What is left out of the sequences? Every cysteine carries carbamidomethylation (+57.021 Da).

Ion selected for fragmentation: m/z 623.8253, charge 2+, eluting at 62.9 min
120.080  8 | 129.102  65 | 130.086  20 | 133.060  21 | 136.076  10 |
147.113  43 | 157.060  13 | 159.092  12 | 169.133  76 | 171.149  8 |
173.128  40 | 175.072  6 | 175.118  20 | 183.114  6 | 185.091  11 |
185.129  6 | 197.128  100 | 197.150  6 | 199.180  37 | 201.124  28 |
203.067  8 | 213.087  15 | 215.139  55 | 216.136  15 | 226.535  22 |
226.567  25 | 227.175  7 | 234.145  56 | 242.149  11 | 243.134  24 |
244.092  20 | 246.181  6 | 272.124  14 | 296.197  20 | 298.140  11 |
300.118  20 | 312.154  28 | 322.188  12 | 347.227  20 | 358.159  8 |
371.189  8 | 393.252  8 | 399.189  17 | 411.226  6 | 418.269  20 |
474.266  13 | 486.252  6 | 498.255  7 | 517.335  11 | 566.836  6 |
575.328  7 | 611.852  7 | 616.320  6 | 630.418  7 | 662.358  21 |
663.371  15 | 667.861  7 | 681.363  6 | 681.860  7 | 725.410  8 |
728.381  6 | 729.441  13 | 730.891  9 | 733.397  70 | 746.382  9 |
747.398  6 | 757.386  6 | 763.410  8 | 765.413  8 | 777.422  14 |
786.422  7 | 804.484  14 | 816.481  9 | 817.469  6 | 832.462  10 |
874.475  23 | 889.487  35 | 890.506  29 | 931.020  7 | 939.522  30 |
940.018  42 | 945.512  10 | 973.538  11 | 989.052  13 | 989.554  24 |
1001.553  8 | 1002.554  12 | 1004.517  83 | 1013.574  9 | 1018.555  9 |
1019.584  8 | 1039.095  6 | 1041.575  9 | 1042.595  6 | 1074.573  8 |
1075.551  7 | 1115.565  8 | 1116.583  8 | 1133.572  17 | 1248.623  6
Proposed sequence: LEDGVASWTLR
Posterior probability: 0.99
Modifications: none
Formula: C55H87N15O18
Monoisotopic mass: 1245.6354 Da
Precursor mass error: +0.6 ppm
Backbone bonds with an ion: 7 of 10
From protein: alpha-D-xyloside xylohydrolase (FOMPIDRAFT_41842, S8G6T4)
Peak identities: 175.118 is y1; 575.328 is y4; 662.358 is y5; 733.397 is y6; 832.462 is y7; 889.487 is y8; 1004.517 is y9; 243.134 is b2; 358.159 is b3; 215.139 is a2; 272.124 is internal DGV; 159.092 is imm. W

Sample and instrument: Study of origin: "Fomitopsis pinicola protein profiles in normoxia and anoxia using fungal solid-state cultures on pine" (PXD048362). Derived from Fomitopsis pinicola. The protease here was trypsin. The instrument used was Orbitrap Exploris 480.